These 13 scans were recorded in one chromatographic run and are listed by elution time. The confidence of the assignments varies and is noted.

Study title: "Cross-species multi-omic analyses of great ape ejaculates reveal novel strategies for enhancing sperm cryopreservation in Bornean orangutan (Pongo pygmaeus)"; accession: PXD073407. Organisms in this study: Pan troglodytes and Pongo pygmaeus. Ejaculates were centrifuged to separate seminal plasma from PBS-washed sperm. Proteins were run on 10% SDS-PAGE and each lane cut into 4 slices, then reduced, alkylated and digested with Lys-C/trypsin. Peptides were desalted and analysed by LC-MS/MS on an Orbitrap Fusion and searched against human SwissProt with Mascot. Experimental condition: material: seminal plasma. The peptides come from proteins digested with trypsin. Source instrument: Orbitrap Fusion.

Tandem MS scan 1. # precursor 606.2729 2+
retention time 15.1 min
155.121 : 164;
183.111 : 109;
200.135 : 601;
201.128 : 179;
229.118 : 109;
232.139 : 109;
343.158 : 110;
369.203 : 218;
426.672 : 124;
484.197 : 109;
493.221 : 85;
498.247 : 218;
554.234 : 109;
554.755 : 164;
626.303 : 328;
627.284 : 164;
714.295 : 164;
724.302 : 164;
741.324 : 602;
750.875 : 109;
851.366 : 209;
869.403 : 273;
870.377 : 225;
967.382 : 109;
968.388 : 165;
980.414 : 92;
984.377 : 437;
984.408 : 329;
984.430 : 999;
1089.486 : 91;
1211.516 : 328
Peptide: NLNQ(deam)DQEHGR
Confidence: 0.40
Not ruled out: NLN(deam)QDQEHGR (0.30); N(deam)LNQDQEHGR (0.30)
Peak labels, taking the likeliest candidate: y2 = 232.139, y3 = 369.203, y4 = 498.247, y5 = 626.303, y6 = 741.324, y7 = 870.377, y8 = 984.408, b6 = 714.295, b8 = 980.414, y6-17 = 724.302, y8-17 = 967.382, y8-17^2+ = 484.197

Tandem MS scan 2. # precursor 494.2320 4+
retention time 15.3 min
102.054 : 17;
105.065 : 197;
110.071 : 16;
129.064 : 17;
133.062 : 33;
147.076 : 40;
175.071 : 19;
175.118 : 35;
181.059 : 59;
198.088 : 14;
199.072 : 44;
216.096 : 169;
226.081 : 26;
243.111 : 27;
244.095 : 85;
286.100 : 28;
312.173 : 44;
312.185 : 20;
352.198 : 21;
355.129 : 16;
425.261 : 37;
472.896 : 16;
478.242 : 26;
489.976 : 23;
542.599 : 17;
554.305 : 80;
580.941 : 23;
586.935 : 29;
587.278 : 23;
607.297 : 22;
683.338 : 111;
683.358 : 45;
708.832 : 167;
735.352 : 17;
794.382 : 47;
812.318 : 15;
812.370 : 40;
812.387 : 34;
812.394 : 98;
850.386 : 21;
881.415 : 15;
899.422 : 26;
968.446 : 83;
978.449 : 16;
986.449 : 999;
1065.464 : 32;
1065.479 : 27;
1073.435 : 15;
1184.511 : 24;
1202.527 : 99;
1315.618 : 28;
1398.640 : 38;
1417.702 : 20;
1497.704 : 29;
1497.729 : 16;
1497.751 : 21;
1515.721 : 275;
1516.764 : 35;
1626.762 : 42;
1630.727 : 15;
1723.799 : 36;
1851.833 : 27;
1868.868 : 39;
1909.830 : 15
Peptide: SQN(deam)QVTIHSQDQEHGHK
Confidence: 0.80
Not ruled out: SQNQ(deam)VTIHSQDQEHGHK (0.10)
Peak labels, taking the likeliest candidate: y5 = 607.297, y6 = 735.352, y7 = 850.386, y8 = 978.449, y9 = 1065.464, y10 = 1202.527, y11 = 1315.618, y12^2+ = 708.832, y12^3+ = 472.896, y13 = 1515.721, y15^3+ = 586.935, b2 = 216.096, y10-18 = 1184.511, y12-18 = 1398.640, y13-18 = 1497.729, y14-17 = 1626.762, y16-18 = 1868.868, b2-18 = 198.088, b2-17 = 199.072, prec-17^4+ = 489.976, internal TIH = 352.198, imm(E) = 102.054, imm(H) = 110.071

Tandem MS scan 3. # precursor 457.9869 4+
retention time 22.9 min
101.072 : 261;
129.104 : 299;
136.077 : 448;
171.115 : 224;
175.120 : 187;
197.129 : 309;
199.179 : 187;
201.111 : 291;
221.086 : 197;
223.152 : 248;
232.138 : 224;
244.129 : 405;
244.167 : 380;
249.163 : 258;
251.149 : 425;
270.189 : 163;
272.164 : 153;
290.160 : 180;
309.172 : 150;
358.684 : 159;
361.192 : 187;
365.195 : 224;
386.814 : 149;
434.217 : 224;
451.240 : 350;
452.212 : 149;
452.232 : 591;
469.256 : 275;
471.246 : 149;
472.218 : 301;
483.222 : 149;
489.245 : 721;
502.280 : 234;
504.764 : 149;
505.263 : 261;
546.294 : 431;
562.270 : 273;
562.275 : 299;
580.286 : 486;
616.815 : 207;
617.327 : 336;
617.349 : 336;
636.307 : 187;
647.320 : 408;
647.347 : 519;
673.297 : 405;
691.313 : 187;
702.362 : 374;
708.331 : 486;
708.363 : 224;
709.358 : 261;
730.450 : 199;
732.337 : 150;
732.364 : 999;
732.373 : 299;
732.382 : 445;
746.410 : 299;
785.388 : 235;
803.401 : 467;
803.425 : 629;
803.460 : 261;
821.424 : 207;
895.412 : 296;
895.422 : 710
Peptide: HLGGSQELLNYKQEGR
Confidence: 0.99
Elemental formula: C78H125N25O26 | Precursor error: -2.3 ppm | Order taken from the database: H1-L2, E7-Y11, Q13-E14
Peak labels: y1 = 175.120, y2 = 232.138, y4 = 489.245, y5 = 617.327, y5^2+ = 309.172, b2 = 251.149, b4 = 365.195, b5 = 452.232, b6 = 580.286, y4-17 = 472.218, y10-17^2+ = 616.815, b3-18 = 290.160, b5-18 = 434.217, b6-18 = 562.275, b7-18 = 691.313, a2 = 223.152, imm(Q) = 101.072, imm(Y) = 136.077

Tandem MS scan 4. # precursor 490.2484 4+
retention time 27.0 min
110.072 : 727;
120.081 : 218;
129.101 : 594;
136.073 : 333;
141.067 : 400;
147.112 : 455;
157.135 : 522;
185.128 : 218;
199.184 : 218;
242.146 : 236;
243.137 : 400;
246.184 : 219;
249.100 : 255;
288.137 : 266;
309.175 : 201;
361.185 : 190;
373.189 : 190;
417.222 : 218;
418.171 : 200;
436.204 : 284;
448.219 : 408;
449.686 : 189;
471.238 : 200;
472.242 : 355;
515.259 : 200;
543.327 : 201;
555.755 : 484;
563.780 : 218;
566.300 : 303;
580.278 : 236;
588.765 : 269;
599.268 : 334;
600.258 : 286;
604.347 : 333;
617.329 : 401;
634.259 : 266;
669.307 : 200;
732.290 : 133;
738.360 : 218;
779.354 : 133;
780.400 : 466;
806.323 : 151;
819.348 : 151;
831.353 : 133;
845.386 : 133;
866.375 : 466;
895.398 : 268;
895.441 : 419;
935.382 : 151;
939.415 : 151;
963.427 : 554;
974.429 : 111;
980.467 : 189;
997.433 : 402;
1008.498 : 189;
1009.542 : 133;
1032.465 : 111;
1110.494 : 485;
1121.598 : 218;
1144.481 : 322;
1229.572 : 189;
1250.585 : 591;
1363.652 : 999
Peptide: QHLGGSQELLN(deam)YKQEGR
Confidence: 0.90
Elemental formula: C83H132N26O29 | Precursor error: -0.4 ppm | Order taken from the database: Q1-S6, Q7-E8, K13-Q14, E15-R17
Peak labels: y3 = 361.185, y5 = 617.329, y5^2+ = 309.175, y6 = 780.400, y7 = 895.441, y7^2+ = 448.219, y8 = 1008.498, y9 = 1121.598, b6 = 580.278, y4-18 = 471.238, b2-17 = 249.100, imm(H) = 110.072

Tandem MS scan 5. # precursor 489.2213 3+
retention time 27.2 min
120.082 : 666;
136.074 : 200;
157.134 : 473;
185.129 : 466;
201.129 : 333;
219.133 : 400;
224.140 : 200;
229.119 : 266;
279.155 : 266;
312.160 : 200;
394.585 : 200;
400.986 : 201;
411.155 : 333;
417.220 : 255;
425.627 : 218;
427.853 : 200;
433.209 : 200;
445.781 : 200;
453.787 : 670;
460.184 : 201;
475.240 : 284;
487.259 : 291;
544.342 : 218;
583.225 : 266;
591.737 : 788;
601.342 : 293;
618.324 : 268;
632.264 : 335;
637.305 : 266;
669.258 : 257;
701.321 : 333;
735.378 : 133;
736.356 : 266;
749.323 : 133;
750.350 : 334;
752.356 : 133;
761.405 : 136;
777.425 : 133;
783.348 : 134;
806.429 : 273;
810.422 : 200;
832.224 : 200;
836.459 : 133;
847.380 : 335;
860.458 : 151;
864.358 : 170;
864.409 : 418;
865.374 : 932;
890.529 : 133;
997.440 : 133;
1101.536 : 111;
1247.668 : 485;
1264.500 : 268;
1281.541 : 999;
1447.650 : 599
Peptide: no peptide assigned

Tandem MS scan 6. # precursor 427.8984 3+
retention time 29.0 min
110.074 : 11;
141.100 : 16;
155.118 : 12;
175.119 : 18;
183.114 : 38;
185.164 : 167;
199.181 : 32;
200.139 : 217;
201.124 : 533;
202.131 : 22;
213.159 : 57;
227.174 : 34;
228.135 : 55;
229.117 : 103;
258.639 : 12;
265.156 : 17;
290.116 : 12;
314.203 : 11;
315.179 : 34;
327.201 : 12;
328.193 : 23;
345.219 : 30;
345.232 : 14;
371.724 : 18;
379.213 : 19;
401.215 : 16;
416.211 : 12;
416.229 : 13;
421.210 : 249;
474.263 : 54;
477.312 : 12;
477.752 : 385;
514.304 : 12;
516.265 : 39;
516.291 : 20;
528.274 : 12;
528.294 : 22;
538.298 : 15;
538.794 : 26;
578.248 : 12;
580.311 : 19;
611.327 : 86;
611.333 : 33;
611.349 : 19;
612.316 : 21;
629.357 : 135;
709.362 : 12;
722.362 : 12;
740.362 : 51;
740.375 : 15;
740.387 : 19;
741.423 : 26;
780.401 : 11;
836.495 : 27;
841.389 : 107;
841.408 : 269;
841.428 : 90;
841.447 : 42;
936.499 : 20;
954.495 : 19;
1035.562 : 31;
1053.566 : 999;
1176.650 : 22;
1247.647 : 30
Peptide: N(deam)IVITEHEVAR
Confidence: 0.75
Not ruled out: NIVITEHEVAR as its M+1 isotope (0.20)
Peak labels, taking the likeliest candidate: y1 = 175.119, y3 = 345.219, y4 = 474.263, y5 = 611.327, y6 = 740.375, y7 = 841.408, y7^2+ = 421.210, y8 = 954.495, y8^2+ = 477.752, y9 = 1053.566, b2 = 229.117, b3 = 328.193, y6-18 = 722.362, y8-18 = 936.499, y9-18 = 1035.562, a2 = 201.124, internal IV-28 = 185.164, internal IV = 213.159, imm(H) = 110.074

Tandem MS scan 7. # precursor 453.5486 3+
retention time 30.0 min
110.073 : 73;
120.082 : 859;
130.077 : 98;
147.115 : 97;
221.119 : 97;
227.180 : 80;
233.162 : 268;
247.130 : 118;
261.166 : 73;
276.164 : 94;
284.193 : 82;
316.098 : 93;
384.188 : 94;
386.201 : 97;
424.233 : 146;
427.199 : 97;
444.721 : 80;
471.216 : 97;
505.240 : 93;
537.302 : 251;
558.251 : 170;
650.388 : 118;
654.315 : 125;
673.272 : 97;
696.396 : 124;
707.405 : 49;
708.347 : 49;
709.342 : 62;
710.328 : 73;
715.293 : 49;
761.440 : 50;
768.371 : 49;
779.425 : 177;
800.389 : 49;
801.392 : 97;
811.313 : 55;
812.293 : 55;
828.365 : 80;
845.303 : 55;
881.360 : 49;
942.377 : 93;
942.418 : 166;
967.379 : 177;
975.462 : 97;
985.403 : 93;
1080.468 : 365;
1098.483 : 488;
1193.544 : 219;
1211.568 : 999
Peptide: FLRPGDDSSHDL
Confidence: 0.99
Elemental formula: C58H87N17O21 | Precursor error: -1.7 ppm | Order taken from the database: P4-D6, D11-L12
Peak labels: y2 = 247.130, y3 = 384.188, y4 = 471.216, y5 = 558.251, y6 = 673.272, y9 = 942.377, y10 = 1098.483, y11 = 1211.568, b7 = 801.392, b8^2+ = 444.721, b9 = 975.462, y10-18 = 1080.468, y11-18 = 1193.544, a2 = 233.162, imm(H) = 110.073, imm(F) = 120.082

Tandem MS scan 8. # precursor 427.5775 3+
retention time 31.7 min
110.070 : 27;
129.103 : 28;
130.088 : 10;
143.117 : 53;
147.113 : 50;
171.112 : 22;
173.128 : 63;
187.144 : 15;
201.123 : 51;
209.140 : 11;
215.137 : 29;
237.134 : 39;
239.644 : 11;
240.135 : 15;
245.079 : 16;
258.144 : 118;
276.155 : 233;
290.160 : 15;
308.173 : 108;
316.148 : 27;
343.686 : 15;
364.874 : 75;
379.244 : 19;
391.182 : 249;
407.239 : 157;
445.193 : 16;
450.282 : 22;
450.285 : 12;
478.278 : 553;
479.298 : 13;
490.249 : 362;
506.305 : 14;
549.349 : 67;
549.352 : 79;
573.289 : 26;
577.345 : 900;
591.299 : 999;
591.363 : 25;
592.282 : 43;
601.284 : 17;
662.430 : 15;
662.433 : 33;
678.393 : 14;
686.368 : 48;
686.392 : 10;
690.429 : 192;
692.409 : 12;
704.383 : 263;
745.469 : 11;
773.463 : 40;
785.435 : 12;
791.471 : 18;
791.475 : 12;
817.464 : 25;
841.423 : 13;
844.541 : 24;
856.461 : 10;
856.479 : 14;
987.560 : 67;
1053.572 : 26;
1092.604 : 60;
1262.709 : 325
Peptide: TSFKLIDLSEK
Confidence: 0.90
Elemental formula: C58H97N13O19 | Precursor error: +6.5 ppm | Order taken from the database: T1-K4, D7-S9
Peak labels: y1 = 147.113, y2 = 276.155, y5 = 591.299, y6 = 704.383, y7 = 817.464, b6 = 690.429, y1-18 = 129.103, y1-17 = 130.088, y2-18 = 258.144, y5-18 = 573.289, y6-18 = 686.368, y6-18^2+ = 343.686, b9-18 = 987.560, internal LS-28 = 173.128, internal LS = 201.123, internal DLS = 316.148, internal DLSE = 445.193

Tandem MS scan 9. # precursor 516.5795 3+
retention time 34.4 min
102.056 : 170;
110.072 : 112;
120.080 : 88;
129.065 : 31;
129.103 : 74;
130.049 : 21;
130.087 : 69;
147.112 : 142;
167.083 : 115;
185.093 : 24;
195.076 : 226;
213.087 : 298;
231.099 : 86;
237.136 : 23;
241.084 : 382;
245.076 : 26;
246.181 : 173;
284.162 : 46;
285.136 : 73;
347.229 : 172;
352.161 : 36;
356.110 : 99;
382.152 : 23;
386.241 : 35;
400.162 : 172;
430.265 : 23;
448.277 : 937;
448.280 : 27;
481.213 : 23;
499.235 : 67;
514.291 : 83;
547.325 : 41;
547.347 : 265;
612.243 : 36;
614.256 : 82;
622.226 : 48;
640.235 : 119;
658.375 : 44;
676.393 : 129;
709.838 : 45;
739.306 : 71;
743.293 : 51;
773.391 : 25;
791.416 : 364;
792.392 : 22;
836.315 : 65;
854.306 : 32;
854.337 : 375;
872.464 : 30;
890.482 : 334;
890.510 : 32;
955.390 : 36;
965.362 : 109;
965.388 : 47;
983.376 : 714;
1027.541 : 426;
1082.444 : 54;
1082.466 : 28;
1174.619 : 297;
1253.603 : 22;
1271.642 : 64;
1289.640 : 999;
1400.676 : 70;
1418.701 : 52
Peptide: unassigned

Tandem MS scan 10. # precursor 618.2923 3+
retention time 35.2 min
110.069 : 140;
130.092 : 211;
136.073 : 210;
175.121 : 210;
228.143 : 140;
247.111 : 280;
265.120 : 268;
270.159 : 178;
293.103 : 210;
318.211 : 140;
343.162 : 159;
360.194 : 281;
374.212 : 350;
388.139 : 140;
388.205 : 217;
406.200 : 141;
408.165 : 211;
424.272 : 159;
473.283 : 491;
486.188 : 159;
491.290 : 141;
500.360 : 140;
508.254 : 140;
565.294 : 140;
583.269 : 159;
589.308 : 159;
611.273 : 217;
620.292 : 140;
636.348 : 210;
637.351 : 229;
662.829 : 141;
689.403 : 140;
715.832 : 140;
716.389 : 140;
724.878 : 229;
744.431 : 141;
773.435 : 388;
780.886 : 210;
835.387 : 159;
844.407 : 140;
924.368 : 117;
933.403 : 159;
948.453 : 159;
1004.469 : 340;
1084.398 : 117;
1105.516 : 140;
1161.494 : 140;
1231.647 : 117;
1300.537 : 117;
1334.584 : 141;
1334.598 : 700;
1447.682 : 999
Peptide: EYILNDTGC(pam)HYVGAAR
Confidence: 0.70
Peak labels: y1 = 175.121, y4 = 374.212, y5 = 473.283, y6 = 636.348, y9 = 1004.469, y10 = 1105.516, y12 = 1334.584, y13 = 1447.682, y14^2+ = 780.886, b3 = 406.200, y13-17^2+ = 715.832, a2 = 265.120, internal LND = 343.162, imm(H) = 110.069

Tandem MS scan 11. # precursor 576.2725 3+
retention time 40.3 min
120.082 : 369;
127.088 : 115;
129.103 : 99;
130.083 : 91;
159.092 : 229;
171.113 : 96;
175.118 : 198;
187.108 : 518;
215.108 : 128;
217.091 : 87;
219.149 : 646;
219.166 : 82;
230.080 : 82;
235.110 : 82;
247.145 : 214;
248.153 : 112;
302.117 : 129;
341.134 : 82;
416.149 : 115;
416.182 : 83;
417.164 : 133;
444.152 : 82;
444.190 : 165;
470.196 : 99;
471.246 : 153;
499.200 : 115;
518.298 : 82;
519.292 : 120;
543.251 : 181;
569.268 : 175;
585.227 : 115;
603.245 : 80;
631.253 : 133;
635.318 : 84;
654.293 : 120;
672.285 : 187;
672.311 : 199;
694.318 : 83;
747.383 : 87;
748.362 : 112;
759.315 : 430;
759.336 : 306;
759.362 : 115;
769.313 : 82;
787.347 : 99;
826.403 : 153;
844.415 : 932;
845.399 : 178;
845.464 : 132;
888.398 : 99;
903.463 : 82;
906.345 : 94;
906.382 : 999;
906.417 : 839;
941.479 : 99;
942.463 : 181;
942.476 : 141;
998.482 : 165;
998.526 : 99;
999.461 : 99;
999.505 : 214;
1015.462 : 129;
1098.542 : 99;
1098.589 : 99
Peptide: DVNDWVGPPNNN(deam)GVTK
Confidence: 0.25
Not ruled out: DVNDWVGPPNN(deam)NGVTK (0.20); DVNDWVGPPN(deam)NNGVTK (0.15)
Peak labels, taking the likeliest candidate: y8 = 844.415, y9 = 941.479, y9^2+ = 471.246, y10 = 998.482, y1-18 = 129.103, y8-18 = 826.403, b7-17 = 769.313, a2 = 187.108, imm(W) = 159.092

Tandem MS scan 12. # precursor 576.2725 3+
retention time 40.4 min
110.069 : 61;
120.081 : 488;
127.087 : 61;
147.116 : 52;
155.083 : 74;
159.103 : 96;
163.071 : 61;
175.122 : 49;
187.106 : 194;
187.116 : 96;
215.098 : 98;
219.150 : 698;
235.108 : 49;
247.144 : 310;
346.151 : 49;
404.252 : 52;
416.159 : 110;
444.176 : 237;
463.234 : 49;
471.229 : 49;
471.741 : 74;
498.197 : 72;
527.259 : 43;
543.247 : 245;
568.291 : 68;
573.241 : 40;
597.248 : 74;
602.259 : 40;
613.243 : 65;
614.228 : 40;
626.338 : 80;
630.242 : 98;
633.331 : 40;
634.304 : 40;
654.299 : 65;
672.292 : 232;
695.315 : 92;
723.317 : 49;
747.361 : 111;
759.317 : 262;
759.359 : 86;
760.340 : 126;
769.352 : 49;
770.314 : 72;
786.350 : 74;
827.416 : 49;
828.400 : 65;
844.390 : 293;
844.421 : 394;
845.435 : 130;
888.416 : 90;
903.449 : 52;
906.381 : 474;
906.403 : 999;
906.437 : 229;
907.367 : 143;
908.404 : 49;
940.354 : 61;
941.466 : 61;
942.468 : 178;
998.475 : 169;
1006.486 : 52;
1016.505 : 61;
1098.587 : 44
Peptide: DVNDWVGPPNNN(deam)GVTK
Confidence: 0.70
Not ruled out: DVNDWVGPPN(deam)NNGVTK (0.15); DVNDWVGPPNN(deam)NGVTK (0.10)
Peak labels, taking the likeliest candidate: y4 = 404.252, y6 = 633.331, y7 = 747.361, y8 = 844.421, y9 = 941.466, y9^2+ = 471.229, y10 = 998.475, b2 = 215.098, b4 = 444.176, b5 = 630.242, b7 = 786.350, a2 = 187.106, a5 = 602.259

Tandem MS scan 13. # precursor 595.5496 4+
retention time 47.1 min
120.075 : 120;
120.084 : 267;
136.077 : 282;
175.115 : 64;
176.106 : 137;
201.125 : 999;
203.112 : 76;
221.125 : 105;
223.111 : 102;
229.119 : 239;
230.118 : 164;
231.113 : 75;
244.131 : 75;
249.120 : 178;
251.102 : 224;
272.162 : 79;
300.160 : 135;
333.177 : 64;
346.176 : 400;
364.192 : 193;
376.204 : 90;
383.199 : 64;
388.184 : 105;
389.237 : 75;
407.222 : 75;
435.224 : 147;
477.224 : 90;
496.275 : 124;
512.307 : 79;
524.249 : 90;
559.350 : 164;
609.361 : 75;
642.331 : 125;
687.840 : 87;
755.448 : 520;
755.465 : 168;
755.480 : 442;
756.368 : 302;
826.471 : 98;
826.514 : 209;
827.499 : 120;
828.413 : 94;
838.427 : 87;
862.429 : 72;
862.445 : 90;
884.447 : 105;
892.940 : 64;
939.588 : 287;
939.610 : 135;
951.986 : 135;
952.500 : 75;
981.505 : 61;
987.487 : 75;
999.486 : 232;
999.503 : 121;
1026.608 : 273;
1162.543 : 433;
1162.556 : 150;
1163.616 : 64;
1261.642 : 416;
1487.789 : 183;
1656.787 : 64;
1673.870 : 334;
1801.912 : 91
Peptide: DIFTTQGELLVYDKN(deam)QHQTK
Confidence: 0.50
Not ruled out: DIFTTQGELLVYDKNQ(deam)HQTK (0.30); DIFTTQGELLVYDKNQHQ(deam)TK (0.15)
Peak labels, taking the likeliest candidate: y6 = 756.368, y7 = 884.447, y8 = 999.486, y9 = 1162.543, y9^3+ = 388.184, y10 = 1261.642, y12 = 1487.789, y14 = 1673.870, y15 = 1801.912, y16^2+ = 951.986, b2 = 229.119, y14-18^2+ = 828.413, y15-17^2+ = 892.940, b9-18 = 987.487, a2 = 201.125, imm(Y) = 136.077